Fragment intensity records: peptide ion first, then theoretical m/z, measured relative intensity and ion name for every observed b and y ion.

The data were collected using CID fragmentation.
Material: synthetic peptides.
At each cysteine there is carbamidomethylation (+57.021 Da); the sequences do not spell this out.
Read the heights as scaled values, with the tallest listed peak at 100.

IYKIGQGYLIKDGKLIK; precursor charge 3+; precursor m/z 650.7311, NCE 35
	1449.810 1 [b13+]
	1432.852 1 [y13+]
	1375.831 1 [y12+]
	1277.762 1 [b11+]
	1247.772 1 [y11+]
	1190.751 1 [y10+]
	1149.667 3 [b10+]
	1036.583 3 [b9+]
	1027.687 3 [y9+]
	923.499 3 [b8+]
	919.051 16 [y16++]
	914.603 5 [y8+]
	902.540 33 [b16++]
	845.998 6 [b15++]
	837.519 50 [y15++]
	801.519 11 [y7+]
	789.456 7 [b14++]
	773.472 100 [y14++]
	760.435 3 [b7+]
	725.409 2 [b13++]
	716.930 45 [y13++]
	703.414 2 [b6+]
	696.898 4 [b12++]
	688.419 4 [y12++]
	673.424 8 [y6+]
	639.384 12 [b11++]
	624.390 8 [y11++]
	595.879 3 [y10++]
	575.355 5 [b5+]
	575.337 5 [b10++]
	518.334 18 [b4+]
	514.347 4 [y9++]
	501.376 3 [y4+]
	462.253 1 [b8++]
	457.805 3 [y8++]
	405.250 5 [b3+]
	401.263 1 [y7++]
	373.281 3 [y3+]
	352.211 1 [b6++]
	337.216 1 [y6++]
	288.181 1 [b5++]
	277.155 4 [b2+]
	260.197 1 [y2+]
	251.192 1 [y4++]
	187.144 1 [y3++]

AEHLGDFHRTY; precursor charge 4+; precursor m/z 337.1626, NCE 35
	723.357 1 [y5+]
	637.799 1 [y10++]
	623.278 1 [b6+]
	576.289 2 [y4+]
	573.278 1 [y9++]
	532.257 1 [b9++]
	508.251 1 [b5+]
	504.749 10 [y8++]
	451.230 1 [b4+]
	448.206 100 [y7++]
	439.230 11 [y3+]
	425.535 58 [y10+++]
	419.696 97 [y6++]
	388.856 2 [b10+++]
	385.677 1 [b7++]
	382.521 13 [y9+++]
	362.182 64 [y5++]
	355.174 2 [b9+++]
	338.146 1 [b3+]
	336.835 1 [y8+++]
	312.143 20 [b6++]
	303.140 6 [b8+++]
	299.140 1 [y7+++]
	288.648 23 [y4++]
	283.129 4 [y2+]
	254.629 1 [b5++]
	226.119 1 [b4++]
	201.087 1 [b2+]
	182.081 4 [y1+]
	169.577 1 [b3++]

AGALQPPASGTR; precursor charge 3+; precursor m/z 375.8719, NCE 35
	706.388 1 [b8+]
	685.363 1 [y7+]
	635.351 1 [b7+]
	588.310 3 [y6+]
	538.298 3 [b6+]
	527.786 2 [y11++]
	499.275 3 [y10++]
	491.257 3 [y5+]
	463.756 2 [y9++]
	441.246 59 [b5+]
	420.220 9 [y4+]
	407.214 3 [y8++]
	343.185 100 [y7++]
	333.188 5 [y3+]
	313.187 8 [b4+]
	294.659 1 [y6++]
	276.167 1 [y2+]
	246.132 1 [y5++]
	210.614 1 [y4++]
	200.103 3 [b3+]
	175.119 15 [y1+]
	167.098 1 [y3++]
	129.066 1 [b2+]

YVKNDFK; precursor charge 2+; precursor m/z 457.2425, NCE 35
	767.372 9 [b6+]
	750.414 3 [y6+]
	651.346 37 [y5+]
	620.304 100 [b5+]
	523.251 6 [y4+]
	505.277 3 [b4+]
	409.208 3 [y3+]
	391.234 3 [b3+]
	384.190 2 [b6++]
	375.711 5 [y6++]
	326.177 4 [y5++]
	310.656 1 [b5++]
	294.181 79 [y2+]
	263.139 8 [b2+]
	262.129 1 [y4++]
	253.142 6 [b4++]
	147.113 5 [y1+]

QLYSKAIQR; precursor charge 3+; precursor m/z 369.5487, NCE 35
	702.426 1 [y6+]
	691.377 1 [b6+]
	620.340 1 [b5+]
	615.394 1 [y5+]
	492.245 1 [b4+]
	489.790 4 [y8++]
	487.299 17 [y4+]
	466.764 2 [b8++]
	433.248 100 [y7++]
	416.262 19 [y3+]
	405.213 1 [b3+]
	402.734 1 [b7++]
	351.716 65 [y6++]
	346.192 1 [b6++]
	310.674 1 [b5++]
	308.200 13 [y5++]
	303.178 35 [y2+]
	244.153 13 [y4++]
	242.150 4 [b2+]
	208.634 3 [y3++]
	175.119 5 [y1+]
	152.092 1 [y2++]

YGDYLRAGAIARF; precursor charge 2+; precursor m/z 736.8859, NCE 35
	1309.701 1 [y12+]
	1307.686 1 [b12+]
	1252.680 1 [y11+]
	1151.584 9 [b11+]
	1137.653 1 [y10+]
	1080.547 11 [b10+]
	974.589 1 [y9+]
	967.463 8 [b9+]
	896.426 2 [b8+]
	861.505 1 [y8+]
	839.405 4 [b7+]
	768.367 7 [b6+]
	705.404 24 [y7+]
	655.354 9 [y12++]
	654.346 50 [b12++]
	634.367 13 [y6+]
	626.844 8 [y11++]
	612.266 3 [b5+]
	577.346 3 [y5+]
	576.296 1 [b11++]
	569.330 100 [y10++]
	540.777 3 [b10++]
	506.309 3 [y4+]
	499.182 3 [b4+]
	487.798 4 [y9++]
	484.235 1 [b9++]
	431.256 2 [y8++]
	420.206 2 [b7++]
	393.224 2 [y3+]
	353.206 1 [y7++]
	336.119 6 [b3+]
	322.187 1 [y2+]
	221.092 1 [b2+]

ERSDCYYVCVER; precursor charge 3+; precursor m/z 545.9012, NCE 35
	1233.466 1 [b9+]
	1148.486 1 [y8+]
	1073.436 6 [b8+]
	988.456 1 [y7+]
	974.367 18 [b7+]
	825.392 23 [y6+]
	811.304 24 [b6+]
	731.292 9 [b11++]
	675.776 1 [y10++]
	666.771 12 [b10++]
	662.329 75 [y5+]
	648.241 6 [b5+]
	632.260 1 [y9++]
	617.237 16 [b9++]
	574.747 1 [y8++]
	563.261 100 [y4+]
	537.221 60 [b8++]
	494.731 5 [y7++]
	488.210 79 [b4+]
	487.687 79 [b7++]
	413.200 20 [y6++]
	406.156 17 [b6++]
	403.230 20 [y3+]
	373.183 1 [b3+]
	331.668 24 [y5++]
	324.624 1 [b5++]
	304.162 12 [y2+]
	286.151 1 [b2+]
	282.134 12 [y4++]
	244.609 1 [b4++]
	202.119 1 [y3++]
	187.095 1 [b3++]
	175.119 3 [y1+]

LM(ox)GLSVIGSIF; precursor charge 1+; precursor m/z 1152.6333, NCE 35
	1039.549 4 [y10+]
	987.554 100 [b10+]
	892.514 10 [y9+]
	874.470 39 [b9+]
	835.492 2 [y8+]
	787.438 9 [b8+]
	730.417 23 [b7+]
	722.408 3 [y7+]
	635.376 7 [y6+]
	617.333 14 [b6+]
	536.308 6 [y5+]
	518.264 9 [b5+]
	431.232 6 [b4+]
	423.224 1 [y4+]
	366.202 1 [y3+]

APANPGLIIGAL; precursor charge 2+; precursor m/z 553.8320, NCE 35
	1035.620 1 [y11+]
	975.562 68 [b11+]
	904.525 56 [b10+]
	867.530 6 [y9+]
	847.504 100 [b9+]
	753.487 67 [y8+]
	734.420 94 [b8+]
	656.434 1 [y7+]
	621.336 32 [b7+]
	599.413 2 [y6+]
	508.251 7 [b6+]
	486.329 37 [y5+]
	451.230 2 [b5+]
	373.245 88 [y4+]
	354.177 52 [b4+]
	260.160 38 [y3+]
	240.134 4 [b3+]
	203.139 9 [y2+]
	169.097 1 [b2+]

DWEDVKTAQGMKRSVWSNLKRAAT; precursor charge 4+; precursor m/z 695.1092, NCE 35
	1545.748 1 [b13+]
	1516.871 1 [y13+]
	1389.647 1 [b12+]
	1388.776 1 [y12+]
	1331.698 1 [y23++]
	1261.552 1 [b11+]
	1258.645 1 [b21++]
	1232.675 1 [y11+]
	1180.594 1 [b20++]
	1145.643 2 [y10+]
	1130.511 1 [b10+]
	1116.623 2 [y20++]
	1116.547 2 [b19++]
	1073.490 1 [b9+]
	1067.089 5 [y19++]
	1060.005 4 [b18++]
	1046.574 6 [y9+]
	1003.042 33 [y18++]
	1002.983 33 [b17++]
	959.467 5 [b16++]
	952.518 18 [y17++]
	945.431 3 [b8+]
	916.999 14 [y16++]
	886.790 75 [b23+++]
	874.394 5 [b7+]
	866.428 3 [b15++]
	863.111 4 [b22+++]
	860.495 9 [y8+]
	852.970 16 [y15++]
	839.432 5 [b21+++]
	824.459 5 [y14++]
	816.894 2 [b14++]
	787.399 11 [b20+++]
	783.094 100 [y21+++]
	773.463 8 [y7+]
	773.378 8 [b13++]
	773.346 8 [b6+]
	758.939 5 [y13++]
	744.751 85 [y20+++]
	744.700 85 [b19+++]
	707.006 16 [b18+++]
	695.327 1 [b12++]
	669.030 28 [y18+++]
	668.991 28 [b17+++]
	659.420 13 [y6+]
	645.251 11 [b5+]
	635.348 24 [y17+++]
	631.280 4 [b11++]
	616.841 7 [y11++]
	611.669 10 [y16+++]
	573.325 4 [y10++]
	568.982 3 [y15+++]
	565.759 2 [b10++]
	546.336 31 [y5+]
	546.183 31 [b4+]
	544.931 1 [b14+++]
	537.249 2 [b9++]
	523.791 3 [y9++]
	506.295 1 [y13+++]
	473.219 1 [b8++]
	463.887 1 [b12+++]
	463.597 1 [y12+++]
	431.156 10 [b3+]
	418.241 5 [y4+]
	411.563 1 [y11+++]
	387.235 2 [y7++]
	387.177 2 [b6++]
	382.552 1 [y10+++]
	330.214 3 [y6++]
	302.114 22 [b2+]
	287.503 1 [y8+++]
	273.672 1 [y5++]
	262.140 1 [y3+]
	258.492 1 [y7+++]
	220.478 1 [y6+++]